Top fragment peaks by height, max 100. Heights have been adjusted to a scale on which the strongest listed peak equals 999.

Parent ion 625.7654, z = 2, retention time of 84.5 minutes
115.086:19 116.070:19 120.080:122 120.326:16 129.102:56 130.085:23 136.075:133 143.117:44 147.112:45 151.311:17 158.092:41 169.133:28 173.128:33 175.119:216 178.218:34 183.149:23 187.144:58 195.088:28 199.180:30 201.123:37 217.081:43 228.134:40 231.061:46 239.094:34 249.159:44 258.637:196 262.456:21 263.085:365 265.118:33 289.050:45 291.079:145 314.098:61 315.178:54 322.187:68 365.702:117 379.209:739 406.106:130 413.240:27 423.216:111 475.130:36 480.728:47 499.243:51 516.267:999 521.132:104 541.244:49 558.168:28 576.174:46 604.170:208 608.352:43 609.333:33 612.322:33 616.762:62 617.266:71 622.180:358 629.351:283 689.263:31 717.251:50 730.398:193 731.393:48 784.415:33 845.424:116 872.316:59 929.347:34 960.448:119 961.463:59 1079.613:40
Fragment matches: 120.080 -> imm. F, 158.092 -> y1-NH3, 175.119 -> y1, 195.088 -> int HG, 217.081 -> int DT, 231.061 -> int DD, 263.085 -> a2, 291.079 -> b2, 315.178 -> y5^2, 322.187 -> y2, 365.702 -> y6^2, 379.209 -> y3, 406.106 -> b3, 423.216 -> y7^2, 480.728 -> y8^2, 499.243 -> y4-NH3, 516.267 -> y4, 521.132 -> b4, 604.170 -> b5-H2O, 612.322 -> y5-NH3, 616.762 -> parent-H2O^2, 617.266 -> parent-H2O^2 iso1, 622.180 -> b5, 629.351 -> y5, 717.251 -> b6-H2O, 730.398 -> y6, 845.424 -> y7, 872.316 -> b7, 929.347 -> b8, 960.448 -> y8
Call: C[Pyro-carbamidomethyl]FDDTIHGFR (0.75)

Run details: Species: Homo sapiens. Conditions of this sample: material: retinal pigment epithelium, organelle-enriched fraction; clinical group: no AMD (Minnesota Grading System stage 1). The sample was digested using trypsin. Spectra were acquired on Orbitrap Fusion Lumos.